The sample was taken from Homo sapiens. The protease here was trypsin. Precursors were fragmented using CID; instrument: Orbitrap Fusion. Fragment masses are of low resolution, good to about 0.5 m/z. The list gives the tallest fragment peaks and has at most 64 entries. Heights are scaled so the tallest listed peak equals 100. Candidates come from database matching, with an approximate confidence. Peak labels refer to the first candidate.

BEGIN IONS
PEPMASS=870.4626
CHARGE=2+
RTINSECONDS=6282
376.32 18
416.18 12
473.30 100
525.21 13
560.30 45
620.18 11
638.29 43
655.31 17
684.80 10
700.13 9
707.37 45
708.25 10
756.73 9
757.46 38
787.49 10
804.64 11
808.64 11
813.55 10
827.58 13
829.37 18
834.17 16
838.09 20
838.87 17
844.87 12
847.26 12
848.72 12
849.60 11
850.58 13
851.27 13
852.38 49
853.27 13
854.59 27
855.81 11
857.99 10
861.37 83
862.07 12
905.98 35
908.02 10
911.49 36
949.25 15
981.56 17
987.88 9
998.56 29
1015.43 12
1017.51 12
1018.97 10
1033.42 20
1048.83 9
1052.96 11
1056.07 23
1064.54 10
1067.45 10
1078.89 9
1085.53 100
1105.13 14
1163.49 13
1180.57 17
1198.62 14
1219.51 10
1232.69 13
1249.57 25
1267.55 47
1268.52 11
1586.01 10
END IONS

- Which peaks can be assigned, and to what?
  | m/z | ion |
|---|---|
| 376.32 | y1 |
| 473.30 | y2 |
| 525.21 | b5-NH3 |
| 560.30 | y3 |
| 638.29 | b6-NH3 |
| 655.31 | b6 |
| 707.37 | y4 |
| 708.25 | y4 13C |
| 829.37 | b8 |
| 854.59 | y5 |
| 861.37 | precursor-H2O++ |
| 911.49 | y6 |
| 998.56 | y7 |
| 1015.43 | b10-H2O |
| 1033.42 | b10 |
| 1085.53 | y8 |
| 1163.49 | b11-NH3 |
| 1180.57 | b11 |
| 1198.62 | y9 |
| 1249.57 | b12-H2O |
| 1267.55 | b12 |
| 1268.52 | b12 13C |

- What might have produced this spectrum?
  {"QAVDQISSGFFSPK[TMT6plex]": "99%"}

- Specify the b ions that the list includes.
  b6, b8, b10, b11 and b12.

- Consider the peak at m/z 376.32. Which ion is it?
  m/z 376.32 is identified as y1, representing the last residue (K), charge 1+.

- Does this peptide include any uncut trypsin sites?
  Count: 0.